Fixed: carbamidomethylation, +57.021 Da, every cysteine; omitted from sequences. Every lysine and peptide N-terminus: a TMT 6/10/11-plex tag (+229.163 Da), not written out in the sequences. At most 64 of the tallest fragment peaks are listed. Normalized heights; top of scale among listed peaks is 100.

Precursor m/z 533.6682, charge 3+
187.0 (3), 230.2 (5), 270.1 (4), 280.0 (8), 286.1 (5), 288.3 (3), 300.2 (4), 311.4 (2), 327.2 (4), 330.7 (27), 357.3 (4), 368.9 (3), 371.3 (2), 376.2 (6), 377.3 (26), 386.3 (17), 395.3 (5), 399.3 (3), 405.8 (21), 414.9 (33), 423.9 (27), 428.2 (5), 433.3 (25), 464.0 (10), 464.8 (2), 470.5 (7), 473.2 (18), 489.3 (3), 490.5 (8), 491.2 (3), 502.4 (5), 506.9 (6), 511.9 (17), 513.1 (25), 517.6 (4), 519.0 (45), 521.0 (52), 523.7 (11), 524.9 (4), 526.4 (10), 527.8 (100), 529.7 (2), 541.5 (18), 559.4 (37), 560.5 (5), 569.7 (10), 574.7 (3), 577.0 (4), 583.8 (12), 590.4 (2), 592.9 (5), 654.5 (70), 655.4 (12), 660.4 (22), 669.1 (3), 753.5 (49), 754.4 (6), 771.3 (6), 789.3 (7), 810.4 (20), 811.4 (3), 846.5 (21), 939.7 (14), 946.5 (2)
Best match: VVLIVGETGS[-18.0106]GK
Estimated confidence: 0.85
Modified residues: dehydration on S10
Monoisotopic mass: 1597.9809 Da
Precursor error: +1.2 ppm
Explained intensity: 72%
Bond coverage: 9 of 11
Precursor neutral mass: 1597.983 Da
Order not fixed by the main ion series: V1-V2, G11-K12
Interpreted peaks: 433.3: y2, 502.4: y3, 559.4: y4, 660.4: y5, 330.7: y5 2+, 395.3: y6 2+, 846.5: y7, 423.9: y7 2+, 473.2: y8 2+, 428.2: b2, 541.5: b3, 654.5: b4, 753.5: b5, 377.3: b5 2+, 405.8: b6 2+, 939.7: b7, 470.5: b7 2+, 521.0: b8 2+, 583.8: b10 2+, 386.3: y6-H2O 2+, 414.9: y7-H2O 2+, 511.9: b8-H2O 2+, 527.8: parent-H2O 3+, 560.5: y4 isotope, 655.4: b4 isotope, 754.4: b5 isotope

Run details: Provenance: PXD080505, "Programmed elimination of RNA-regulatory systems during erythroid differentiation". Species listed for the study: Homo sapiens and Mus musculus. Conditions of this sample: material: sorted blood reticulocytes; method: TMT multiplexed, SPS-MS3 with FAIMS; fraction: BPRP fraction 04. Digested with trypsin. Precursors were fragmented using CID. Fragments were measured at unit resolution, so match them within 0.5 m/z.